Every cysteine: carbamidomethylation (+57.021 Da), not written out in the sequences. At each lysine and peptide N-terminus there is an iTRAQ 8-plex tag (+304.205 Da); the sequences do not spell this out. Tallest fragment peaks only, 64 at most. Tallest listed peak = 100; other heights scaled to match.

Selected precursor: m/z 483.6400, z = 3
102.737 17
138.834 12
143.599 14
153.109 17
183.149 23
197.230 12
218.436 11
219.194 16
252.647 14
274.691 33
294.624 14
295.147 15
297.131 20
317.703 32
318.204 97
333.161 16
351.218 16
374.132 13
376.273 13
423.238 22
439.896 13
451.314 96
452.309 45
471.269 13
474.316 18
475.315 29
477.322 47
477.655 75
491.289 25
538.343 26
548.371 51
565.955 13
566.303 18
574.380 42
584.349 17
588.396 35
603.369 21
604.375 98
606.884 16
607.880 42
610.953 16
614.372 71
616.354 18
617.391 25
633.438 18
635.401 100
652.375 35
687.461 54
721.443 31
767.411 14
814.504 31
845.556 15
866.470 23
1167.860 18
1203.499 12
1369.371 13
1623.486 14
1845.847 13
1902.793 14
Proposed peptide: WIPLPSK
Confidence: high, 95%
Mods: only the fixed ones
Chemical formula: C56[13C]14H113N15[15N]2O15
Calculated mass: 1447.9012 Da
Error: -2.1 ppm
Share of listed intensity explained: 30%
Bonds covered: 5 of 6
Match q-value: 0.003
Source protein: Uncharacterized protein (PTTT1_LOCUS22585, A0A8J9S901)
Precursor neutral mass: 1447.898 Da
Order not shown by the fragments: P3-L4
Peaks accounted for:
ion	m/z
y3++	318.204
y1	451.314
b1	491.289
y2	538.343
b2	604.375
y3-H2O	617.391
y3	635.401
b4	814.504
y5	845.556

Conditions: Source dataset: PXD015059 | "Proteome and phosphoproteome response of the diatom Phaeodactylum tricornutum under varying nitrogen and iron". organism=Phaeodactylum tricornutum. The sample: material: cells. Enzymatic digestion was performed using trypsin. MS used: LTQ Orbitrap Velos.